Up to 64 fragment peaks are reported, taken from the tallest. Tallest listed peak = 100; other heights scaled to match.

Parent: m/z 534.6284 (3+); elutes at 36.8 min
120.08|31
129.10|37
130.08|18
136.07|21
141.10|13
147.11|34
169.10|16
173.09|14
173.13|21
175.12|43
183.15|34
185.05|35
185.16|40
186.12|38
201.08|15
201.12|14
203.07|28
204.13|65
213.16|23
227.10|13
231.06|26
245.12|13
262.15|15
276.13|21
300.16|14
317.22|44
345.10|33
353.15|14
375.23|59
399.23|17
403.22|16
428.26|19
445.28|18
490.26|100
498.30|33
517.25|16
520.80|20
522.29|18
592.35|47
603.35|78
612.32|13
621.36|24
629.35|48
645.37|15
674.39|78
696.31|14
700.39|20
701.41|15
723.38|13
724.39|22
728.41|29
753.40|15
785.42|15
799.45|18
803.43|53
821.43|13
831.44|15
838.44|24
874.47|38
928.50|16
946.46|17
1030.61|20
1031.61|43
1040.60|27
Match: VNK(+57.02)VMVAEALDISR
Confidence in the match: low
Alternative assignments: (+57.02)-VNKVMVAEALDISR (very low)
The peaks do not settle the modification site.
From protein: Succinate--CoA ligase [GDP-forming] subunit beta, mitochondrial (Suclg2, Q9Z2I8) | Position in protein: 138-151 | Species: Mus musculus
Fragment matches, assuming the first:
* 175.12 = y1
* 186.12 = a2
* 245.12 = y2-NH3
* 262.15 = y2
* 375.23 = y3
* 399.23 = b3
* 490.26 = y4
* 498.30 = b4
* 603.35 = y5
* 612.32 = b5-NH3
* 629.35 = b5
* 674.39 = y6
* 728.41 = b6
* 785.42 = y7-H2O
* 799.45 = b7
* 803.43 = y7
* 874.47 = y8
* 928.50 = b8

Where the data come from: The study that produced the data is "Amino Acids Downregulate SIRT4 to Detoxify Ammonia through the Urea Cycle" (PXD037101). Organism of origin: Mus musculus. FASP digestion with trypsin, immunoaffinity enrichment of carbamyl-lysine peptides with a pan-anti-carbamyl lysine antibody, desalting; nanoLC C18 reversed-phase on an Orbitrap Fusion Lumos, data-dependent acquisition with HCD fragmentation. Digested with trypsin. Peptides were fragmented with HCD and the spectra were recorded on Orbitrap Fusion Lumos.